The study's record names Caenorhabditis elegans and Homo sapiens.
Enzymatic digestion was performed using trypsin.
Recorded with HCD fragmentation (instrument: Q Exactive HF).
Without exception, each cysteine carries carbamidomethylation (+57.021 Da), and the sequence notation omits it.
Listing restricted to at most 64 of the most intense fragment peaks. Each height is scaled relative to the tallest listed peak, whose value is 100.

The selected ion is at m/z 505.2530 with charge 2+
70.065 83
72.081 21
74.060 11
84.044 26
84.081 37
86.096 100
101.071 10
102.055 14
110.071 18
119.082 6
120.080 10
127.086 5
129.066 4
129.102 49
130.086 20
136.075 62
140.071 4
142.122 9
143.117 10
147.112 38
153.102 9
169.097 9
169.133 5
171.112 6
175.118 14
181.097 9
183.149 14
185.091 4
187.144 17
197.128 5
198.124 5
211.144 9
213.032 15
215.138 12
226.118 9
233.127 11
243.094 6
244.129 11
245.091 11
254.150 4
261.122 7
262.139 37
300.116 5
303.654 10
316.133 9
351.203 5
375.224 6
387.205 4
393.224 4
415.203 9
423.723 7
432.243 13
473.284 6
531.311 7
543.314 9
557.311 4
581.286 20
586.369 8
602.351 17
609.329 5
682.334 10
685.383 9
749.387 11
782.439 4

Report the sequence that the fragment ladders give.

The neutral mass of the precursor (m/z 505.2530, 2+) is 1008.491 Da.

Reading from the C-terminal end, the y series starts at water plus a proton (19.018):
y1 147.112: +128.094 = K
y2 262.139: +115.027 = a mass that would fit D
y3 375.224: +113.085 = L/I
y4 432.243: +57.019 = G
y5 531.311: +99.068 = V
y6 602.351: +71.040 = A
y7 749.387: +147.036 = M(+15.99)
Gap between the last y ion and the whole peptide (MH+): 260.11 = possibly L/I + M(+15.99), or P + Y (order not shown)

Partial sequence: [gap 260.11]M(ox)AVGL[gap 115.027]K. Read L as L or I.

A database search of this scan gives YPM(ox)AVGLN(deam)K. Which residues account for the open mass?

260.11 = YP (calculated 260.116)
115.027 = N(deam) (calculated 115.027)
Total: 1008.495 Da calculated, 1008.491 Da from the precursor.

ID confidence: 0.99
Identified fragments: imm. L/I (86.10), imm. P (70.07), imm. Y (136.08), y1-H2O (129.10), y1 (147.11), imm. K-NH3 (84.08), y2 (262.14), imm. V (72.08), y1-NH3 (130.09), y6 (602.35), y4 (432.24), y7 (749.39), a2 (233.13), y2-H2O (244.13), internal-AV-CO (143.12), internal-PM(ox)AV (415.20), y7-CH4SO (685.38), internal-PM(ox)A (316.13), y5 (531.31), b2 (261.12), y8++ (423.72), y3 (375.22), internal-AV (171.11), y8-CH4SO (782.44)